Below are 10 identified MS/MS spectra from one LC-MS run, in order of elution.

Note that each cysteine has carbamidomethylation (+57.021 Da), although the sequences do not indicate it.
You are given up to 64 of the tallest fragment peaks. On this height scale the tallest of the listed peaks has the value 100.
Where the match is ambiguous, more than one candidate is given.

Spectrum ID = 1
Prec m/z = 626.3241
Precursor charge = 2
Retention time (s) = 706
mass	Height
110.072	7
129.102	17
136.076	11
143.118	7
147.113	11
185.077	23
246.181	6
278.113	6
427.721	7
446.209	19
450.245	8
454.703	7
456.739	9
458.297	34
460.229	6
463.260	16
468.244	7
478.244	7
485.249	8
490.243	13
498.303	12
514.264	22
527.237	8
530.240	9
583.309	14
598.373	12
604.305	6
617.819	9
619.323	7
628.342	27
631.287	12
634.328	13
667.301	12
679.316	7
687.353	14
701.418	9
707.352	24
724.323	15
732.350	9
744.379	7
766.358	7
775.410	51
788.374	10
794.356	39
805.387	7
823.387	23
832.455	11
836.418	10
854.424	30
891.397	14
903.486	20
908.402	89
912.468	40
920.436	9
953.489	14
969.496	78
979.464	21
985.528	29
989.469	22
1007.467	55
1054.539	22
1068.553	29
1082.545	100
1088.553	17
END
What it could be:
1. YGGAAMKDPTLK	confident
Bond coverage: 8 of 11
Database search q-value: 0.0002
From protein: acetylglutamate kinase (A6XGV3)
Location: 75-86
Fragment matches: 147.11: y1+; 458.30: y4+; 701.42: y6+; 832.46: y7+; 903.49: y8+; 278.11: b3+; 679.32: b7+; 794.36: b8+; 891.40: b9+; 446.21: b9++; 129.10: y1-H2O+; 766.36: a8+; 617.82: precursor-NH3++; 136.08: imm. Y

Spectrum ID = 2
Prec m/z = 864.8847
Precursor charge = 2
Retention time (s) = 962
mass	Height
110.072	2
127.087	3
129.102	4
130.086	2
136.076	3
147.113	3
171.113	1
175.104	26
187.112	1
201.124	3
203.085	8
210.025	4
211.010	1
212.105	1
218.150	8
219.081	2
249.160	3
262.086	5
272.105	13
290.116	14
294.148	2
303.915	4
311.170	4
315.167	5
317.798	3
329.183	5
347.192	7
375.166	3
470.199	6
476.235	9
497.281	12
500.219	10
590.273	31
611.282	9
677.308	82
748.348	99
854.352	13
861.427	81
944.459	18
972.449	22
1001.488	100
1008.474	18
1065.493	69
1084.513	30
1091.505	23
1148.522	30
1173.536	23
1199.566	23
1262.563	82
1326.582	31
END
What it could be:
1. AMSLNM[Oxidation]GM[Oxidation]LASNEEAK	confident
Bond coverage: 13 of 15
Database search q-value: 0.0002
From protein: Uncharacterized protein (PPAR00522_LOCUS8147, A0A6U0UXS4)
Location: 177-192
Fragment matches: 147.11: y1+; 218.15: y2+; 347.19: y3+; 476.24: y4+; 590.27: y5+; 677.31: y6+; 748.35: y7+; 861.43: y8+; 1008.47: y9+; 1065.49: y10+; 1326.58: y12+; 203.09: b2+; 290.12: b3+; 129.10: y1-H2O+; 130.09: y1-NH3+; 201.12: y2-NH3+; 329.18: y3-H2O+; 1001.49: y10-CH4SO+; 1148.52: y11-CH4SO+; 1262.56: y12-CH4SO+; 272.11: b3-H2O+; 500.22: b5-NH3+; 219.08: int. MS; 262.09: int. NM[Oxidation]; 315.17: int. SLN

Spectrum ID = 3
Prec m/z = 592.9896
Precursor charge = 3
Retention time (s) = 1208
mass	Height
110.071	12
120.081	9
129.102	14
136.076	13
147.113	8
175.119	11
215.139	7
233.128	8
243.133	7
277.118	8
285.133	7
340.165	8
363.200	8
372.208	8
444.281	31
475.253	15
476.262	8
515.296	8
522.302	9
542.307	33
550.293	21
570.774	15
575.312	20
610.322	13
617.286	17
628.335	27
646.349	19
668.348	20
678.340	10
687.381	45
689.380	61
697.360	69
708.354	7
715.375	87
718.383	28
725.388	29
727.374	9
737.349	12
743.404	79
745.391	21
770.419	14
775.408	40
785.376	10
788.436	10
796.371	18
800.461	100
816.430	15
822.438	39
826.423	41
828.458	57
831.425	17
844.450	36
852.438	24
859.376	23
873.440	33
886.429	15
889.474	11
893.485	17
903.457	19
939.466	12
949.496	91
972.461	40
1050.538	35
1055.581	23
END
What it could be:
1. RLPSSSSIPYSSAPSIK	fairly confident
Bond coverage: 7 of 16
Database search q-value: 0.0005
From protein: Helicase ATP-binding domain-containing protein (PPAR00522_LOCUS9761, A0A7S0UZL5)
Location: 51-67
Fragment matches: 147.11: y1+; 444.28: y4+; 689.38: y7+; 852.44: y8+; 949.50: y9+; 475.25: y9++; 575.31: y11++; 628.34: b6+; 715.38: b7+; 828.46: b8+; 129.10: y1-H2O+; 745.39: y15-H2O++; 175.12: b3-H2O++; 610.32: b6-H2O+; 697.36: b7-H2O+; 687.38: a7+; 800.46: a8+; 136.08: imm. Y

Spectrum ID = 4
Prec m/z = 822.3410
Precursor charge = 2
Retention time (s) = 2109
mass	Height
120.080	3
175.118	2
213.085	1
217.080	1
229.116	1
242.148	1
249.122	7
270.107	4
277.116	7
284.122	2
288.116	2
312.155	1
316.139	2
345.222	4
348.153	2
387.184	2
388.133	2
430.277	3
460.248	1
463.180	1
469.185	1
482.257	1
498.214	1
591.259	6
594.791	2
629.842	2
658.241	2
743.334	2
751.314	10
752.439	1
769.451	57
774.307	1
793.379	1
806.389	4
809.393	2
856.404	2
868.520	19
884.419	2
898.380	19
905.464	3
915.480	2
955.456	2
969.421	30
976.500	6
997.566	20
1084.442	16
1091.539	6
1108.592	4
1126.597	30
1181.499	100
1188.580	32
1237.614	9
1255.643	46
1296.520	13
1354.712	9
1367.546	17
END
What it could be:
1. FEADPDAFCMDAVR	confident
Bond coverage: 10 of 13
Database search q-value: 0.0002
From protein: Ribosome biogenesis regulatory protein (PPAR00522_LOCUS7694, A0A7S0V0R9)
Location: 49-62
Fragment matches: 175.12: y1+; 345.22: y3+; 460.25: y4+; 751.31: y6+; 898.38: y7+; 969.42: y8+; 1084.44: y9+; 1181.50: y10+; 591.26: y10++; 1296.52: y11+; 277.12: b2+; 348.15: b3+; 463.18: b4+; 249.12: a2+; 213.09: int. DP; 284.12: int. ADP; 120.08: imm. F

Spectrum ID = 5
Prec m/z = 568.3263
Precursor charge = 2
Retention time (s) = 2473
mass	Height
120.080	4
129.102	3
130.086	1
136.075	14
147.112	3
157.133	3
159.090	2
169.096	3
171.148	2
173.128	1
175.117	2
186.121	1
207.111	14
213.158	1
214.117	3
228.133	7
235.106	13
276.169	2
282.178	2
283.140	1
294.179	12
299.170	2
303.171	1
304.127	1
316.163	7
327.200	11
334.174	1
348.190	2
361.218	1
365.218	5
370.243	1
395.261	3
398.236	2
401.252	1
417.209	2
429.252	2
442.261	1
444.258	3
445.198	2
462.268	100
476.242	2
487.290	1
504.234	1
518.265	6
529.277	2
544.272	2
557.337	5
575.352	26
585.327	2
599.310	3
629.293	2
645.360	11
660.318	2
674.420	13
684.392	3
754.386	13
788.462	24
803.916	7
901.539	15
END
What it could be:
1. YALNVIPAFK	confident
Bond coverage: 8 of 9
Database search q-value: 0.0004
From protein: Carbamoyl phosphate synthase arginine-specific large chain, chloroplastic (PPAR00522_LOCUS9383, A0A7S0YCQ4)
Location: 475-484
Fragment matches: 147.11: y1+; 294.18: y2+; 365.22: y3+; 462.27: y4+; 575.35: y5+; 674.42: y6+; 788.46: y7+; 901.54: y8+; 235.11: b2+; 348.19: b3+; 129.10: y1-H2O+; 130.09: y1-NH3+; 276.17: y2-H2O+; 444.26: y4-H2O+; 544.27: b5-NH3+; 207.11: a2+; 169.10: int. PA; 186.12: int. NV-CO; 213.16: int. VI; 214.12: int. NV; 228.13: int. LN; 282.18: int. IPA; 299.17: int. ALN; 316.16: int. PAF; 327.20: int. LNV; 398.24: int. ALNV; 120.08: imm. F; 136.08: imm. Y

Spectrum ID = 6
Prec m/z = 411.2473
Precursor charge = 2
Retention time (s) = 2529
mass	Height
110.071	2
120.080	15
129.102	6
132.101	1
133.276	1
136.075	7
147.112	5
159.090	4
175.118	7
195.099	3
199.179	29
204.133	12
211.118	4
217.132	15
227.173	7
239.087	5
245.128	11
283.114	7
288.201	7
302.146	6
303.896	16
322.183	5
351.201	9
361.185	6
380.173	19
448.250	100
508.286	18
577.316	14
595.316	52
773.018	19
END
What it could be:
1. LLFPFGK	confident
Bond coverage: 5 of 6
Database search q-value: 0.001
From protein: Inositol hexakisphosphate and diphosphoinositol-pentakisphosphate kinase (PPAR00522_LOCUS9861, A0A7S0UVY2)
Location: 524-530
Fragment matches: 147.11: y1+; 204.13: y2+; 351.20: y3+; 448.25: y4+; 595.32: y5+; 227.17: b2+; 129.10: y1-H2O+; 199.18: a2+; 217.13: int. FP-CO; 245.13: int. FP; 302.15: int. PFG; 120.08: imm. F

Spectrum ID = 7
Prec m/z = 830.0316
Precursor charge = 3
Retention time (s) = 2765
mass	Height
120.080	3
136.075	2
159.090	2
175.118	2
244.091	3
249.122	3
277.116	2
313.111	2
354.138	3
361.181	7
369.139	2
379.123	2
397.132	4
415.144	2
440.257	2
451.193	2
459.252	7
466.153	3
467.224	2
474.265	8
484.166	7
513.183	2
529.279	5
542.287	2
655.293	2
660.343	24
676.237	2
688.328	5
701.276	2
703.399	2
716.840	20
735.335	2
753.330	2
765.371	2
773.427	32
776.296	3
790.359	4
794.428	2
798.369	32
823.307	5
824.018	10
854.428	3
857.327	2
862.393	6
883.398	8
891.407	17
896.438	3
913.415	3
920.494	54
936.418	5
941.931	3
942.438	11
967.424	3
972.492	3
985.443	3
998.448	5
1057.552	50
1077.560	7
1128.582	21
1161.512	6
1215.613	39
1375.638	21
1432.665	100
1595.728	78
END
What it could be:
1. QDSTSSTWYGCSAHFLWIGER	confident
Bond coverage: 16 of 20
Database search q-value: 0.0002
From protein: Phospho-2-dehydro-3-deoxyheptonate aldolase (PPAR00522_LOCUS17952, A0A7S0YNX8)
Location: 303-323
Fragment matches: 175.12: y1+; 361.18: y3+; 474.27: y4+; 660.34: y5+; 773.43: y6+; 920.49: y7+; 1057.55: y8+; 529.28: y8++; 1128.58: y9+; 1215.61: y10+; 1375.64: y11+; 688.33: y11++; 1432.67: y12+; 716.84: y12++; 1595.73: y13+; 798.37: y13++; 891.41: y14++; 941.93: y15++; 985.44: y16++; 244.09: b2+; 313.11: b3-H2O+; 415.14: b4-NH3+; 776.30: b14-NH3++; 451.19: int. TWY; 120.08: imm. F; 136.08: imm. Y; 159.09: imm. W

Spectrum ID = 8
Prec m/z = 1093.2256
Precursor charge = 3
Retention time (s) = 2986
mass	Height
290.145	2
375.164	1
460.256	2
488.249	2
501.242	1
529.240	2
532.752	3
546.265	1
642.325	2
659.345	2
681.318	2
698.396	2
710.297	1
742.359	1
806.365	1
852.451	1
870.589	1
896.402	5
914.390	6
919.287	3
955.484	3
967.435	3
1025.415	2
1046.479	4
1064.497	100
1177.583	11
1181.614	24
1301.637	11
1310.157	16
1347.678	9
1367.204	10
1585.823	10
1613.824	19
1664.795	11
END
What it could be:
1. LGFNNIQEPRPIYAPGYGLIPASQLYDDR	fairly confident
Bond coverage: 11 of 28
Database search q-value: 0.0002
From protein: K Homology domain-containing protein (PPAR00522_LOCUS10057, A0A7S0UW84)
Location: 90-118
Fragment matches: 290.15: y2+; 681.32: y5+; 896.40: y7+; 967.44: y8+; 1064.50: y9+; 532.75: y9++; 1177.58: y10+; 1347.68: y12+; 1664.80: y15+; 1181.61: y21++; 1310.16: y23++; 546.27: b5+; 659.35: b6+; 1613.82: b14+; 1046.48: y9-H2O+; 1301.64: y23-NH3++; 529.24: b5-NH3+; 642.33: b6-NH3+; 375.16: int. PGYG; 488.25: int. PGYGL; 698.40: int. PRPIYA

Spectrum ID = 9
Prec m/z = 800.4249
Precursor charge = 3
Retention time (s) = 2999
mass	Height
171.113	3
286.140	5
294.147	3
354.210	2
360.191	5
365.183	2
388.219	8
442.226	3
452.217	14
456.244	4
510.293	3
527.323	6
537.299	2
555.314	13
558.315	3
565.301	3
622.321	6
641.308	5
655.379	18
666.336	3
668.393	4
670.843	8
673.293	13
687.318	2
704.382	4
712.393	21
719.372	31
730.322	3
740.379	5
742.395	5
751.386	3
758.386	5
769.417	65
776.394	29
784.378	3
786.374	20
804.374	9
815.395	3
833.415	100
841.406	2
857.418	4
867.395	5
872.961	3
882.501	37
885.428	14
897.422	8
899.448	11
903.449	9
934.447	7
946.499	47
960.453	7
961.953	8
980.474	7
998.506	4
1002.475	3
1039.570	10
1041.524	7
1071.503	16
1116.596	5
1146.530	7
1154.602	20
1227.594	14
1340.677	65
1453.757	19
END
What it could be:
1. IGVGEVIKGWDEGILGGPGISAM[Oxidation]K	confident
Bond coverage: 16 of 23
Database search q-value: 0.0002
From protein: peptidylprolyl isomerase (PPAR00522_LOCUS13563, A0A7S0YIP7)
Location: 100-123
Fragment matches: 294.15: y2+; 365.18: y3+; 452.22: y4+; 565.30: y5+; 622.32: y6+; 719.37: y7+; 360.19: y7++; 776.39: y8+; 833.42: y9+; 946.50: y10+; 1116.60: y12+; 171.11: b2+; 456.24: b5+; 555.31: b6+; 668.39: b7+; 1154.60: b11+; 1340.68: b13+; 670.84: b13++; 1453.76: b14+; 388.22: y4-CH4SO+; 655.38: y7-CH4SO+; 712.39: y8-CH4SO+; 758.39: y8-H2O+; 769.42: y9-CH4SO+; 815.40: y9-H2O+; 882.50: y10-CH4SO+; 537.30: b6-H2O+; 286.14: int. VGE

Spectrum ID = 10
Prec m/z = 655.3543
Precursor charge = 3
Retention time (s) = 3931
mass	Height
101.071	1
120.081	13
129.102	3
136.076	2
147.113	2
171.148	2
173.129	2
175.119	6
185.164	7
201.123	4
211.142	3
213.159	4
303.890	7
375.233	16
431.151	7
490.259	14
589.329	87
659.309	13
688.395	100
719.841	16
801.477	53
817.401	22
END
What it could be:
1. IVGVEGDFFAQLVVDSIR	fairly confident
Bond coverage: 8 of 17
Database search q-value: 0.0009
From protein: T-complex protein 1 subunit alpha (PPAR00522_LOCUS1651, A0A7S0UNY5)
Location: 166-183
Fragment matches: 175.12: y1+; 375.23: y3+; 490.26: y4+; 589.33: y5+; 688.40: y6+; 801.48: y7+; 213.16: b2+; 817.40: b8+; 185.16: a2+; 173.13: int. SI-CO; 201.12: int. SI; 101.07: imm. Q; 120.08: imm. F

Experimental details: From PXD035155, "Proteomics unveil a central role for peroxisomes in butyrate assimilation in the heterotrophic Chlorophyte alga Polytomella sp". The sample is from Polytomella sp. SAG 198.80. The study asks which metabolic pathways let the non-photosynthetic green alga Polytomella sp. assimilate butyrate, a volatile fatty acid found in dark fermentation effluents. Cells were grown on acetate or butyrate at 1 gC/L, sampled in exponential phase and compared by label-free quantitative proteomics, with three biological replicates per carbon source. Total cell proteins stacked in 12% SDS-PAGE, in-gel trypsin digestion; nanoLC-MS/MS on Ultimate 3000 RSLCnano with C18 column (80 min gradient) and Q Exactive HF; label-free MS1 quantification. Sample details: strain: SAG 198.80; material: cells; medium: HAP medium with acetate (1 gC/L); time: exponential growth phase. Peptides were produced with trypsin as the protease. Data were collected on Q Exactive HF.